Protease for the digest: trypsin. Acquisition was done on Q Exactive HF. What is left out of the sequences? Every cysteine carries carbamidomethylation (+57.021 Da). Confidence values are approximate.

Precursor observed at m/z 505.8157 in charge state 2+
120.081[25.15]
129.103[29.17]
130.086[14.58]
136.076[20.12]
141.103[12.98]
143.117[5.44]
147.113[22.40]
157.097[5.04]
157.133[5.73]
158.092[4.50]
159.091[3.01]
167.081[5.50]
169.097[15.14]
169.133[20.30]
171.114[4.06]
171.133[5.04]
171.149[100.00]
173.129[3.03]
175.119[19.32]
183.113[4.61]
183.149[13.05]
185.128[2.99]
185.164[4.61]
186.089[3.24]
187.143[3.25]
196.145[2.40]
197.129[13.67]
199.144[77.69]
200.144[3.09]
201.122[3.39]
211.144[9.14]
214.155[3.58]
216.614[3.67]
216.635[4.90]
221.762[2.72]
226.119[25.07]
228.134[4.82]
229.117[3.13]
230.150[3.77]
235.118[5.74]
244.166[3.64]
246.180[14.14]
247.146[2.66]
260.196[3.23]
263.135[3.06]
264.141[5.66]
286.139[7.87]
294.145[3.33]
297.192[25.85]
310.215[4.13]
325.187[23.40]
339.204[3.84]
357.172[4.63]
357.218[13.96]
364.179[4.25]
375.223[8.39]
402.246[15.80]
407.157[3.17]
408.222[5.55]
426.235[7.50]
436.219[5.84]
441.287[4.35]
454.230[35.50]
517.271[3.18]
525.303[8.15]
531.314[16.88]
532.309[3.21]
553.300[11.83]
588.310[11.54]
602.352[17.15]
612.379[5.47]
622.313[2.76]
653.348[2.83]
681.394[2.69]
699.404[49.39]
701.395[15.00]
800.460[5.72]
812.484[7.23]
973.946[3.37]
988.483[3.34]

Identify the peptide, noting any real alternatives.
VVIPAGVEVK (99%)

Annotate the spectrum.
y(1)-H2O 129.10, y(1)-NH3 130.09, y(1) 147.11, a(2) 171.15, b(2) 199.14, internal-PAG 226.12, internal-AGV 228.13, y(2) 246.18, internal-GVE 286.14, internal-VIP 310.22, internal-PAGV 325.19, internal-IPAG 339.20, y(3) 375.22, internal-PAGVE 454.23, y(5) 531.31, internal-PAGVEV 553.30, y(6) 602.35, y(7)-H2O 681.39, y(7) 699.40, y(8) 812.48

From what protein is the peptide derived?
Large ribosomal subunit protein uL6 (rplF, B4F1J9, Proteus mirabilis), residues 9 to 18.

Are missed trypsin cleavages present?
The peptide contains none.

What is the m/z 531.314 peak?
The ion at m/z 531.314 is y(5), corresponding to the last 5 residues (GVEVK), charge 1+.